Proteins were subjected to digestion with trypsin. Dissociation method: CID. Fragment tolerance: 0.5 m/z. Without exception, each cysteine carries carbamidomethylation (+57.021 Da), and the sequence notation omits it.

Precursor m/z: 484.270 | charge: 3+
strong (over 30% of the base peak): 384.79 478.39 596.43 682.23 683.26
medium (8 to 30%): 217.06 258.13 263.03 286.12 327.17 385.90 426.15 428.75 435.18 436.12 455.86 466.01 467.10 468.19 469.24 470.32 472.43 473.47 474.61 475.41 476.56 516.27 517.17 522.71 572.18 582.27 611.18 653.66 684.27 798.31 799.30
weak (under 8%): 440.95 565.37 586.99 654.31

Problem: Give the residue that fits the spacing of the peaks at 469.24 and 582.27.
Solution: The residue matching the gap of 113.03 is leucine or isoleucine (L/I), residue mass 113.08.

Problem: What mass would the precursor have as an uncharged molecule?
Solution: With 1.00728 as the proton mass, (m/z − 1.00728) × 3 = 1449.788 Da.

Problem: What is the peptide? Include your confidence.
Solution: RFLVHDTLFFR
Confidence: very high, 99%

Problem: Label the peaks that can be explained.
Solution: 478.39: precursor-H2O^3+, 384.79: b6^2+, 516.27: b4, 286.12: b2-H2O, 435.18: b7^2+, 469.24: y3, 468.19: y7^2+, 327.17: b5^2+, 798.31: y6, 582.27: y4, 517.17: b4 isotope, 799.30: y6 isotope

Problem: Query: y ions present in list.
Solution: y3, y4, y6 and y7.